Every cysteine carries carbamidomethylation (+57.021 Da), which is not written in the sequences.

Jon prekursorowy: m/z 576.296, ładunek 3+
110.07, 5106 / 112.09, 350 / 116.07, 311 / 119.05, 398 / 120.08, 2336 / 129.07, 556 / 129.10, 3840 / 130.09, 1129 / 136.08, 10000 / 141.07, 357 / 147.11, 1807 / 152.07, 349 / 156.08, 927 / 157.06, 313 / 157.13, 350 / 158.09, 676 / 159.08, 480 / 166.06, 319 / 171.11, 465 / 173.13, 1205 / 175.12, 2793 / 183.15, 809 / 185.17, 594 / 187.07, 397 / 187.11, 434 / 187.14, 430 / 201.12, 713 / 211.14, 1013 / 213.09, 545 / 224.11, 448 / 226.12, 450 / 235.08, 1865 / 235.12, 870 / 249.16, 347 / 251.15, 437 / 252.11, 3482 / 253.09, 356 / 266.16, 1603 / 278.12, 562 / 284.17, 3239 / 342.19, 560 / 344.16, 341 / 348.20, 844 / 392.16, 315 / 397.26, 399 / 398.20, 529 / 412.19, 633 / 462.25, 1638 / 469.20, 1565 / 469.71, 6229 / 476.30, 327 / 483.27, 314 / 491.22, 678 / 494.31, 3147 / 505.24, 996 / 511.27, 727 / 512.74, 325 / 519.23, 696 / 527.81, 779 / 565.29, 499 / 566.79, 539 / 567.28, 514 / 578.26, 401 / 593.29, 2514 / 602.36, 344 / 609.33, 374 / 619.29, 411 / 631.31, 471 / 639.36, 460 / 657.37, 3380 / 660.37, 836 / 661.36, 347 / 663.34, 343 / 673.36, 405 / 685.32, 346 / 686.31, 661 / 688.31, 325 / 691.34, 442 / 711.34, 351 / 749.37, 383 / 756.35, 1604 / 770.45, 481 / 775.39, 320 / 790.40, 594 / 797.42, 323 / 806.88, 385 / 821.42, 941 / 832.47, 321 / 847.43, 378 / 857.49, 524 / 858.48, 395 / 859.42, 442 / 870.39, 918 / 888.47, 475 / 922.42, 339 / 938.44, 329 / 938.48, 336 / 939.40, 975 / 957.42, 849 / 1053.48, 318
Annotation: immonium H 110.07, y1-H2O 129.10, y1-NH3 130.09, immonium Y 136.08, y1 147.11, internal SI-CO 173.13, internal PL-CO 183.15, internal SI 201.12, internal PL 211.14, a2 224.11, b2-NH3 235.08, internal HP 235.12, internal IH 251.15, b2 252.11, y2-H2O 266.16, internal YN 278.12, y2 284.17, internal PLM 342.19, internal HPL 348.20, y3 397.26, b4 462.25, y4-H2O 476.30, y4 494.31, internal YPIH 511.27, b5 593.29, internal PLMYN 619.29, y5 657.37, b6 756.35, y6 770.45, y7 857.49, b7 870.39, b8 957.42, b9-NH3 1053.48
Best match: NHPLMYNSIYPIHK (confident, 99%)
Mods: none | Theoretical neutral mass: 1725.8661 Da | Share of listed intensity explained: 57% | Bonds covered: 11 of 13 | Protein match: Semaphorin-3C (SEMA3C, Q99985) | Taxon: Homo sapiens | Measured neutral mass: 1725.866 Da | Order not fixed by the main ion series: N1-H2, P3-L4

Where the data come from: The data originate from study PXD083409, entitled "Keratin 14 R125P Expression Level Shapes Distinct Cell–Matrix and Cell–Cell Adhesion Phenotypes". The material is from Homo sapiens. Recorded for this sample: material: integrin adhesion complexes from keratinocytes; time: 72 h culture; extract: DTBP-crosslinked integrin adhesion complex isolation, in-gel trypsin digestion. Digestion was done with trypsin. Acquisition instrument: Q Exactive HF.